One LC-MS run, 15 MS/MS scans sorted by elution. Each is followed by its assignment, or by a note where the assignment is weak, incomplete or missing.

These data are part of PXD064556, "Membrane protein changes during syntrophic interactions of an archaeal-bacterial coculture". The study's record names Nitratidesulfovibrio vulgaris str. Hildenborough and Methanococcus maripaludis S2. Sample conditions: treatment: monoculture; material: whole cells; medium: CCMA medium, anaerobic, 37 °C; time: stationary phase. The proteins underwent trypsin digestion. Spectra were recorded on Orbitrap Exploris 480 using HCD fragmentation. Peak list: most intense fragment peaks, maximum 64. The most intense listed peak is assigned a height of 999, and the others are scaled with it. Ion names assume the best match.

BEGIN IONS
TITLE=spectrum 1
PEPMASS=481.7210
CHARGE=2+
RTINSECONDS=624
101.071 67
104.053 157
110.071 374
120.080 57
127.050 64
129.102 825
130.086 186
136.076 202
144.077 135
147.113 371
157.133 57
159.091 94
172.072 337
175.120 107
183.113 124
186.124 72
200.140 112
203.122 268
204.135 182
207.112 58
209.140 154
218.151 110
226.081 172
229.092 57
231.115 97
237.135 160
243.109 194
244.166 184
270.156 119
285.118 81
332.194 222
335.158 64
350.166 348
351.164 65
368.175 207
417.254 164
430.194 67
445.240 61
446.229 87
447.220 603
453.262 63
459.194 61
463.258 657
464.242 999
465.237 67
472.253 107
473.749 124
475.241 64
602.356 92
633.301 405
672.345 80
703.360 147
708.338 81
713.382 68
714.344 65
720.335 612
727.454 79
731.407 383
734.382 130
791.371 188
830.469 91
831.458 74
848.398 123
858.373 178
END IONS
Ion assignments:
147.113  y1 +K
218.151  y2 +A
332.194  y3 +N
447.220  y4 +N[Deamidated]
633.301  y5 +W
720.335  y6 +S
791.371  y7 +A
848.398  y8 +G
172.072  b2 +NG
243.109  b3 +A
129.102  y1-H2O
130.086  y1-NH3
200.140  y2-H2O
430.194  y4-NH3
226.081  b3-NH3
144.077  a2
159.091  Imm-W
Possible sequences: {"NGASWN[Deamidated]NAK": "probable, 95%"}
Chemical formula: C40H59N13O15
Species: Methanococcus maripaludis

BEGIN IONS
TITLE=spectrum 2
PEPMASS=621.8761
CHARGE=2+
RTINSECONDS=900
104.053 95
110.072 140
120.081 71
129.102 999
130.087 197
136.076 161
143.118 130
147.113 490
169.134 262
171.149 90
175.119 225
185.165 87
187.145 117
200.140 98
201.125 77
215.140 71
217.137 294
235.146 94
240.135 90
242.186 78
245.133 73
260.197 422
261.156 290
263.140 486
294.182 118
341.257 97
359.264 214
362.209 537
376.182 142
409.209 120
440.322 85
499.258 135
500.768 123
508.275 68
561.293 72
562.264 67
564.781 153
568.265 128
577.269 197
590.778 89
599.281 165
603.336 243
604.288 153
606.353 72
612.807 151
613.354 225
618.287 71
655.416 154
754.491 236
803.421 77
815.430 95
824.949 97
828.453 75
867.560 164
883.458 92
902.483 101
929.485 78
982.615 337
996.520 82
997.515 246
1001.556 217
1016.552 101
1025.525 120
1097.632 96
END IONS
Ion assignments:
147.113  y1 +K
261.156  y2 +N
376.182  y3 +D
803.421  y7
902.483  y8 +V
1001.556  y9 +V
242.186  b2 +K[Methyl]V
341.257  b3 +V
440.322  b4 +V
655.416  b6 +TN
754.491  b7 +V
867.560  b8 +I
129.102  y1-H2O
130.087  y1-NH3
613.354  precursor-NH3^2
Possible sequences: {"K[Methyl]VVVTNVIDNK": "probable, 90%"}
Chemical formula: C55H99N15O17
Species: Methanococcus maripaludis

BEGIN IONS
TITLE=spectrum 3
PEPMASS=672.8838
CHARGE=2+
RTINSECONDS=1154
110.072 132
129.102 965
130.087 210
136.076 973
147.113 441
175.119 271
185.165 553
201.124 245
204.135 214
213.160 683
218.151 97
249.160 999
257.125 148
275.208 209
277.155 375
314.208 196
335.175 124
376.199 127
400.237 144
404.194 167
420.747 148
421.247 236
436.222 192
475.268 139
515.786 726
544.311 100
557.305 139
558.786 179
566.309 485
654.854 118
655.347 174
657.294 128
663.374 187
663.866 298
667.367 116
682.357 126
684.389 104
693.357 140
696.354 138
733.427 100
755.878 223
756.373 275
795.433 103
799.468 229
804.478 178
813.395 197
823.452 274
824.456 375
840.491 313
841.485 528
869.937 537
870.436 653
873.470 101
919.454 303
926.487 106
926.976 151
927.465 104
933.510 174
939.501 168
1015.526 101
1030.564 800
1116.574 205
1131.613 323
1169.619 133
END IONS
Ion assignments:
147.113  y1 +K
275.208  y2 +K
733.427  y6
933.510  y8 +EA
1030.564  y9 +P
515.786  y9^2
1131.613  y10 +T
566.309  y10^2
213.160  b2 +LV
314.208  b3 +T
129.102  y1-H2O
130.087  y1-NH3
557.305  y10-H2O^2
185.165  a2
663.374  precursor-H2O^2
663.866  precursor-NH3^2
657.294  int. PEAEMV
Possible sequences: {"LVTPEAEMVVKK as its M+1 isotope": "secure, 99%"}
Chemical formula: C60H106N14O18S
Species: Methanococcus maripaludis

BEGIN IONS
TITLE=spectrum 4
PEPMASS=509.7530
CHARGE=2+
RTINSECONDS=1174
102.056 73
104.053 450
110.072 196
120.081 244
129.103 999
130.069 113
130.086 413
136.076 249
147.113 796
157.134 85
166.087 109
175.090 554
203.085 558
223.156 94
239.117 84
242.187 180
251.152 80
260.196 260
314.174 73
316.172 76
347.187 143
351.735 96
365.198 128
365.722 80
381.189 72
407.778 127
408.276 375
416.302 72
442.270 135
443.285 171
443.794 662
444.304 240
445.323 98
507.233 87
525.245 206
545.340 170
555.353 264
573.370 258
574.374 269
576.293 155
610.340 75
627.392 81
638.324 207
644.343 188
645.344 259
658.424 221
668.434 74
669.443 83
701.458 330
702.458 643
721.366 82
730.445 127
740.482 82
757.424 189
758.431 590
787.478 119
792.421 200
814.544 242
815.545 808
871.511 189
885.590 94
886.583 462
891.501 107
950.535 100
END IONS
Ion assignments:
166.087  y1 +F
239.117  b2 +TH
381.189  b4 +AA
525.245  b6 +SG
638.324  b7 +I
507.233  b6-H2O
721.366  b8-H2O
110.072  Imm-H
120.081  Imm-F
Possible sequences: {"THAASGITNF": "favoured, 75%"}

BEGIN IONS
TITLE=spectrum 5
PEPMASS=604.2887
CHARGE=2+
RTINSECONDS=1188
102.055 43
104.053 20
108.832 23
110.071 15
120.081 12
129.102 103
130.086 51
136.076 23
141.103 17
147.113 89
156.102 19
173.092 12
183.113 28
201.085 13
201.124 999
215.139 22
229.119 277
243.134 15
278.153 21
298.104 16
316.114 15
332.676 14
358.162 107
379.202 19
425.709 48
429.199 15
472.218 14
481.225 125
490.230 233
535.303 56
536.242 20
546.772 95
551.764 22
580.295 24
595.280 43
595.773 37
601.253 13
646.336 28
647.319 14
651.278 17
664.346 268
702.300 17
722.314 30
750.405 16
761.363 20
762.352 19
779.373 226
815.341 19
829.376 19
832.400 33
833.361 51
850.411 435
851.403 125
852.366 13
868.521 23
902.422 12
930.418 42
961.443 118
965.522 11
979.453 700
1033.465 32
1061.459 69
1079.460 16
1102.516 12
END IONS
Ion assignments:
147.113  y1 +K
278.153  y2 +M
379.202  y3 +T
535.303  y4 +R
664.346  y5 +E
332.676  y5^2
779.373  y6 +D
850.411  y7 +A
425.709  y7^2
979.453  y8 +E
490.230  y8^2
546.772  y9^2 +I
229.119  b2 +DI
358.162  b3 +E
429.199  b4 +A
829.376  b7 +DER
930.418  b8 +T
1061.459  b9 +M
129.102  y1-H2O
130.086  y1-NH3
646.336  y5-H2O
647.319  y5-NH3
761.363  y6-H2O
762.352  y6-NH3
832.400  y7-H2O
961.443  y8-H2O
481.225  y8-H2O^2
201.124  a2
902.422  a8
1033.465  a9
595.280  precursor-H2O^2
595.773  precursor-NH3^2
173.092  int. EA-CO
201.085  int. EA
215.139  int. IE-CO
243.134  int. IE
298.104  int. EAD-H2O
316.114  int. EAD
472.218  int. ADER
102.055  Imm-E
104.053  Imm-M
Possible sequences: {"DIEADERTMK": "secure, 99%"}
Chemical formula: C48H82N14O20S
Species: Methanococcus maripaludis

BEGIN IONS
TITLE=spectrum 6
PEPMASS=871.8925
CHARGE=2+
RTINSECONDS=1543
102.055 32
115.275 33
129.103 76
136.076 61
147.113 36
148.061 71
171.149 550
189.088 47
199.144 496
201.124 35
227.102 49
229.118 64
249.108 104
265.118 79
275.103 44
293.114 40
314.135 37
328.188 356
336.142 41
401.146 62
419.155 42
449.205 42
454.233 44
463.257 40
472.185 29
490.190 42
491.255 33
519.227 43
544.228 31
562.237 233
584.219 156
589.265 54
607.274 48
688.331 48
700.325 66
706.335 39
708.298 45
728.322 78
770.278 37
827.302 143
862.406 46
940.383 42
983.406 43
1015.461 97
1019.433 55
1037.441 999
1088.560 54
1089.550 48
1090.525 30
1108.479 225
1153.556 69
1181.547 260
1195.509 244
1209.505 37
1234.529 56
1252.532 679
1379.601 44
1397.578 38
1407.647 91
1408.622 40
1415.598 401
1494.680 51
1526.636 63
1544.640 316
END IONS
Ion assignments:
148.061  y1 +E
249.108  y2 +T
336.142  y3 +S
584.219  y5 +PE[Cation:Na]
770.278  y7 +GE
827.302  y8 +G
940.383  y9 +L
1037.441  y10 +P
1108.479  y11 +A
1195.509  y12 +S
1252.532  y13 +G
1415.598  y14 +Y
1544.640  y15 +E
199.144  b2 +VV
328.188  b3 +E
491.255  b4 +Y
1407.647  b14
1494.680  b15 +S
1019.433  y10-H2O
1234.529  y13-H2O
1397.578  y14-H2O
1526.636  y15-H2O
688.331  b7-H2O
171.149  a2
463.257  a4
189.088  int. ST
201.124  int. VE-CO
227.102  int. EP
229.118  int. VE
265.118  int. EY-CO
275.103  int. EY-H2O
293.114  int. EY
449.205  int. VEYG
454.233  int. PLGGE
102.055  Imm-E
136.076  Imm-Y
Possible sequences: {"VVEYGSAPLGGEPESTE plus a sodium ion in place of a proton (+21.982 Da), site not determined": "probable, 90%"}
Species: Methanococcus maripaludis

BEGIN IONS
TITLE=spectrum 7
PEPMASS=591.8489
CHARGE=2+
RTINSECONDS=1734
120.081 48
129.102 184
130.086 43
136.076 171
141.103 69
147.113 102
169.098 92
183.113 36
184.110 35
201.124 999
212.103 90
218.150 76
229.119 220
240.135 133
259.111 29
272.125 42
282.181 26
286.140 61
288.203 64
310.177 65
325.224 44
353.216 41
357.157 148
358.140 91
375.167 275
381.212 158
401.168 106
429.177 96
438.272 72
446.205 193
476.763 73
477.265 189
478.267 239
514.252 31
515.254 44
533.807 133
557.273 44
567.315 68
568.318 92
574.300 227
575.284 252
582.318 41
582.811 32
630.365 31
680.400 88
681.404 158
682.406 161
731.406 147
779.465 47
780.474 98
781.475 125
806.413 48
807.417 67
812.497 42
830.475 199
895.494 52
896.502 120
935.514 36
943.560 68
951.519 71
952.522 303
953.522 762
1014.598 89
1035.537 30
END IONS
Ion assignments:
288.203  y2 +LR
630.365  y5 +IND
731.406  y6 +T
830.475  y7 +V
943.560  y8 +I
1014.598  y9 +A
169.098  b2 +AP
240.135  b3 +A
353.216  b4 +I
895.494  b9
141.103  a2
325.224  a4
Possible sequences: {"APAIVTINDLR": "probable, 90%"}
Chemical formula: C52H91N15O16
Species: Methanococcus maripaludis

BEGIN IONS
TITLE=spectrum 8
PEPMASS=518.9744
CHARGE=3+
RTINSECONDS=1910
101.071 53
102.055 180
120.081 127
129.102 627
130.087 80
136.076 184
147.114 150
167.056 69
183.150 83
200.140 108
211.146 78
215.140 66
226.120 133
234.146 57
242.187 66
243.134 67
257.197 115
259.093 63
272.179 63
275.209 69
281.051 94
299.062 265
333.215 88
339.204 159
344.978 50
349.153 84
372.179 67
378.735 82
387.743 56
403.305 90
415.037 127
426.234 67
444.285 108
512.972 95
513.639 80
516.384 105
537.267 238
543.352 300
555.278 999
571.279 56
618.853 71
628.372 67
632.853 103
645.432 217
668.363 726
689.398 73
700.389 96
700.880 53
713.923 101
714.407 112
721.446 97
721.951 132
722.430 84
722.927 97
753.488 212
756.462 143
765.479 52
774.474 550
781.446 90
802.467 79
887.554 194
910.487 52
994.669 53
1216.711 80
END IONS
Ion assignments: none made
Possible sequences: no confident match

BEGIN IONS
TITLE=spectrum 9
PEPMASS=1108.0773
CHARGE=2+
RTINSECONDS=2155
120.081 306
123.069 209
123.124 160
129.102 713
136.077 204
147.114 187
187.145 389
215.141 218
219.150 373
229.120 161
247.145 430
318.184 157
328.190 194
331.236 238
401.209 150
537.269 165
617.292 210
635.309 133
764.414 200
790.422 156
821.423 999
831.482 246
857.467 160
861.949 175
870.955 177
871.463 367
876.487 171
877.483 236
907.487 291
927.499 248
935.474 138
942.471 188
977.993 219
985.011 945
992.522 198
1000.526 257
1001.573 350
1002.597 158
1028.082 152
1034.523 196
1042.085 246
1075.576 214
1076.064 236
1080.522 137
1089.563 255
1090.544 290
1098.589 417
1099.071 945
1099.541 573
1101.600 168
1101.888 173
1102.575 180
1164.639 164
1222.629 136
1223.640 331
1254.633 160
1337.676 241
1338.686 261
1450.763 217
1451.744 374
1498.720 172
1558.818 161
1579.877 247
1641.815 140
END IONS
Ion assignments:
247.145  b2 +FV
318.184  b3 +A
831.482  b7
1001.573  b9 +GI
1164.639  b10 +Y
1641.815  b14
821.423  b14^2
870.955  b15^2 +V
927.499  b16^2 +L
985.011  b17^2 +D
229.120  y2-NH3
871.463  b8-NH3
861.949  b15-H2O^2
219.150  a2
1098.589  precursor-H2O^2
1099.071  precursor-NH3^2
328.190  int. DVL
120.081  Imm-F
136.077  Imm-Y
Possible sequences: {"FVAQKKEGIYNTFDVLDLN as its M+1 isotope": "probable, 95%"}
Chemical formula: C102H156N24O31
Species: Methanococcus maripaludis

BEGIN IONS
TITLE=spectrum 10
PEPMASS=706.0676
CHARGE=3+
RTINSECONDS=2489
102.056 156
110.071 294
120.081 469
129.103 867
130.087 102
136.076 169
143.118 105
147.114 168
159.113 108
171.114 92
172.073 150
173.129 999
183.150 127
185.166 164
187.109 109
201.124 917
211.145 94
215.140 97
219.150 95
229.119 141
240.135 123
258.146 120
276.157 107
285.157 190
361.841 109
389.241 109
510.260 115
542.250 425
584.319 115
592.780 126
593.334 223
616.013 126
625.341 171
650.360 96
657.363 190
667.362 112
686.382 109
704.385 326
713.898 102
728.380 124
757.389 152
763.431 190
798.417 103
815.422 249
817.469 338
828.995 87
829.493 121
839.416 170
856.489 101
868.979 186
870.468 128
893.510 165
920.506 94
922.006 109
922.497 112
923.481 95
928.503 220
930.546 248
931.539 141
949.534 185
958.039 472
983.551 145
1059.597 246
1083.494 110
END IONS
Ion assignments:
147.114  y1 +K
276.157  y2 +E
389.241  y3 +L
704.385  y6 +SEV
817.469  y7 +I
930.546  y8 +I
1059.597  y9 +E
828.995  y14^2
893.510  y15^2 +E
958.039  y16^2 +E
201.124  b2 +SI
815.422  b7
928.503  b8 +I
129.103  y1-H2O
130.087  y1-NH3
258.146  y2-H2O
949.534  y16-NH3^2
584.319  b10-H2O^2
173.129  a2
229.119  int. VE
102.056  Imm-E
829.493  y14^2+i
Possible sequences: {"SIEEKVEIKEIISEVLEK as its M+1 isotope": "secure, 99%"}
Chemical formula: C94H163N21O33
Species: Methanococcus maripaludis

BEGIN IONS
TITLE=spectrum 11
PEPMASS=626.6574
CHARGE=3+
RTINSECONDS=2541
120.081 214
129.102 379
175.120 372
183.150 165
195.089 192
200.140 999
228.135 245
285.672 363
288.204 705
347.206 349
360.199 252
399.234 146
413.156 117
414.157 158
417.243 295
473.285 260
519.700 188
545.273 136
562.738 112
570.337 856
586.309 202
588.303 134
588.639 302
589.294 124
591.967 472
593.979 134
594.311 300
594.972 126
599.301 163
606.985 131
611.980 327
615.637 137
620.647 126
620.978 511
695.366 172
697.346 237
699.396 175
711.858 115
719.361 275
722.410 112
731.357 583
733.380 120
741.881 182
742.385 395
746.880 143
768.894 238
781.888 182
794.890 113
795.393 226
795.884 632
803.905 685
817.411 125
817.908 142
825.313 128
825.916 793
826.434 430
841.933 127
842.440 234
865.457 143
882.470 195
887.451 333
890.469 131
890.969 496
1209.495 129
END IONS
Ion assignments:
175.120  y1 +R
288.204  y2 +I
417.243  y3 +E
719.361  y12^2
768.894  y13^2 +V
825.916  y14^2 +N
588.639  y15^3 +I
228.135  b2 +NI
399.234  y3-H2O
200.140  a2
620.647  precursor-H2O^3
620.978  precursor-NH3^3
Possible sequences: {"NINVMIPLVTNVDEIR, carrying a calcium ion in place of two protons (+37.947 Da) at an undetermined site": "outside chance, 35%"}

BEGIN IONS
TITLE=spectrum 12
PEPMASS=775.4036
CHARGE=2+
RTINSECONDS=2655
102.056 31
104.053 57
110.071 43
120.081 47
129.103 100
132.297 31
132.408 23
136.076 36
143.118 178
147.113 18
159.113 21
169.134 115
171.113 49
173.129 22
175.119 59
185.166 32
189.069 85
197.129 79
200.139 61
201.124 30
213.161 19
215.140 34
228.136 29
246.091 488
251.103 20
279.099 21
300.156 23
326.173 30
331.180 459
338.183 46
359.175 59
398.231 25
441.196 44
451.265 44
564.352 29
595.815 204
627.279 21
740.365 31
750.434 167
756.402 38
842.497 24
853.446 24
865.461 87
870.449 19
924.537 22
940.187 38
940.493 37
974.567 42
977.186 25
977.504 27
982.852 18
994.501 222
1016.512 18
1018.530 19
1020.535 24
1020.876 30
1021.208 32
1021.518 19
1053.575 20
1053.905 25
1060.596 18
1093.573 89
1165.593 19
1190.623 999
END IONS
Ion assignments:
175.119  y1 +R
338.183  y2 +Y
451.265  y3 +I
564.352  y4 +L
750.434  y5 +W
865.461  y6 +D
994.501  y7 +E
1093.573  y8 +V
1190.623  y9 +P
595.815  y9^2
189.069  b2 +MG
246.091  b3 +G
359.175  b4 +I
331.180  a4
143.118  int. GI-CO
169.134  int. PV-CO
171.113  int. GI
197.129  int. PV
228.136  int. GGI
326.173  int. PVE
441.196  int. PVED
627.279  int. PVEDW
740.365  int. PVEDWL
102.056  Imm-E
104.053  Imm-M
136.076  Imm-Y
Possible sequences: {"MGGIPVEDWLIYR as its M+1 isotope": "secure, 99%"}
Chemical formula: C72H109N17O19S
Species: Methanococcus maripaludis

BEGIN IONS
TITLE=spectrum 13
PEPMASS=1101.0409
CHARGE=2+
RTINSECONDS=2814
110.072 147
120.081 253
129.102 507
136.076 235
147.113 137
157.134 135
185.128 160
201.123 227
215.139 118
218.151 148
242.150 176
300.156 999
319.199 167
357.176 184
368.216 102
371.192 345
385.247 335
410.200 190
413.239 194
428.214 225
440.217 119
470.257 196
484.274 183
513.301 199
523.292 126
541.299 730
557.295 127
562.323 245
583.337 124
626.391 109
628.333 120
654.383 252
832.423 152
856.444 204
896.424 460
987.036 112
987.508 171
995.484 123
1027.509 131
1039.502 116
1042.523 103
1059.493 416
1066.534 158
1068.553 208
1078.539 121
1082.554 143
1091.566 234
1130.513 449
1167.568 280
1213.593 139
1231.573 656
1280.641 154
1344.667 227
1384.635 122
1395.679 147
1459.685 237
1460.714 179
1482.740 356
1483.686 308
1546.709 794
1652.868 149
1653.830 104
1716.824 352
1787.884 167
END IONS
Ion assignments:
147.113  y1 +K
218.151  y2 +A
319.199  y3 +T
896.424  y8
1059.493  y9 +Y
1231.573  y11 +TA
1344.667  y12 +I
1459.685  y13 +D
1546.709  y14 +S
1716.824  y16 +GI
185.128  b2 +LA
300.156  b3 +D
413.239  b4 +I
484.274  b5 +A
541.299  b6 +G
654.383  b7 +I
856.444  b9 +SD
129.102  y1-H2O
201.123  y2-NH3
832.423  y8-CH4SO
995.484  y9-CH4SO
1066.534  y10-CH4SO
1167.568  y11-CH4SO
1395.679  y13-CH4SO
523.292  b6-H2O
157.134  a2
385.247  a4
513.301  a6
626.391  a7
1068.553  precursor-CH4SO^2
215.139  int. IT
242.150  int. IAG
357.176  int. DIAG
371.192  int. ADIA
136.076  Imm-Y
Possible sequences: {"LADIAGISDITAYGMEM[Oxidation]LTAK as its M+1 isotope": "uncertain, 55%", "LADIAGISDITAYGM[Oxidation]EMLTAK as its M+1 isotope": "outside chance, 35%"}
Species: Methanococcus maripaludis

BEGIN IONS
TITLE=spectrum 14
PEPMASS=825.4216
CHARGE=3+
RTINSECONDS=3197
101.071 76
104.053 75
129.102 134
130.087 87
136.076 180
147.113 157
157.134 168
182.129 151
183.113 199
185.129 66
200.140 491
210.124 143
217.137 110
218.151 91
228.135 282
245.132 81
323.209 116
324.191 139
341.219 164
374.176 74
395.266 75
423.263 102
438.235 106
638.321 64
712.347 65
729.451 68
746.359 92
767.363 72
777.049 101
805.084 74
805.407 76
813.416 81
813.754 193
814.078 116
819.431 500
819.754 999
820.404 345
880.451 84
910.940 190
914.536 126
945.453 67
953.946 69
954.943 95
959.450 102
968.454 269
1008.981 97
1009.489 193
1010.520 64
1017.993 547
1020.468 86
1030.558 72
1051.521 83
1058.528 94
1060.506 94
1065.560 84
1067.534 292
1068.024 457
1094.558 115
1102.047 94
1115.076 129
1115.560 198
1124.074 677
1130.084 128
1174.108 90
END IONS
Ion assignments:
147.113  y1 +K
218.151  y2 +A
438.235  y4 +GY
638.321  y6 +AE
767.363  y7 +E
880.451  y8 +L
1065.560  y10 +GK
910.940  y16^2
968.454  y17^2 +D
1017.993  y18^2 +V
1067.534  y19^2 +V
1124.074  y20^2 +L
228.135  b2 +QV
341.219  b3 +L
129.102  y1-H2O
130.087  y1-NH3
959.450  y17-H2O^2
1008.981  y18-H2O^2
1009.489  y18-NH3^2
1058.528  y19-H2O^2
1115.076  y20-H2O^2
1115.560  y20-NH3^2
210.124  b2-H2O
323.209  b3-H2O
324.191  b3-NH3
423.263  b4-NH3
1010.520  b18-NH3^2
101.071  a1
200.140  a2
819.431  precursor-H2O^3
819.754  precursor-NH3^3
136.076  Imm-Y
Possible sequences: {"QVLVVDTLDQIFGKLEAEGYAK with a calcium ion in place of two protons (+37.947 Da) (unlocalised)": "probable, 90%"}
Species: Methanococcus maripaludis

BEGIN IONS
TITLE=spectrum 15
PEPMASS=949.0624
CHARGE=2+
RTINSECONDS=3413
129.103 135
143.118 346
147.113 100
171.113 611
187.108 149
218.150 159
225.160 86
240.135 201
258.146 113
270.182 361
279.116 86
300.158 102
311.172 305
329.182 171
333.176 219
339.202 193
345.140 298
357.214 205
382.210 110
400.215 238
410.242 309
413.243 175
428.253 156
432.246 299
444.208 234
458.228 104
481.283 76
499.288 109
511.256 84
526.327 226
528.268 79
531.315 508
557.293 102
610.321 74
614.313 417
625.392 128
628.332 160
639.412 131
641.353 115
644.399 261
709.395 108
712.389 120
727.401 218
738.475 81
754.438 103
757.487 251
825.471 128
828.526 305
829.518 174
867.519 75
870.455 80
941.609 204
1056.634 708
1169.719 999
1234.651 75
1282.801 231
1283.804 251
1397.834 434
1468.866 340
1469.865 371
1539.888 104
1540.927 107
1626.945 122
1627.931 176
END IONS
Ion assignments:
147.113  y1 +K
218.150  y2 +A
333.176  y3 +D
432.246  y4 +V
531.315  y5 +V
644.399  y6 +I
757.487  y7 +L
828.526  y8 +A
941.609  y9 +L
1056.634  y10 +D
1169.719  y11 +I
1282.801  y12 +I
1397.834  y13 +D
1468.866  y14 +A
1626.945  y16 +SA
171.113  b2 +AV
270.182  b3 +V
357.214  b4 +S
428.253  b5 +A
499.288  b6 +A
614.313  b7 +D
727.401  b8 +I
129.103  y1-H2O
339.202  b4-H2O
410.242  b5-H2O
481.283  b6-H2O
709.395  b8-H2O
143.118  a2
187.108  int. VS
240.135  int. VSA-H2O
258.146  int. VSA
300.158  int. ADI
329.182  int. VSAA
345.140  int. SAAD
413.243  int. ADII
1283.804  y12+i
1469.865  y14+i
Possible sequences: {"AVVSAADIIDLALIVVDAK as its M+1 isotope": "secure, 99%"}
Chemical formula: C86H150N20O27
Species: Methanococcus maripaludis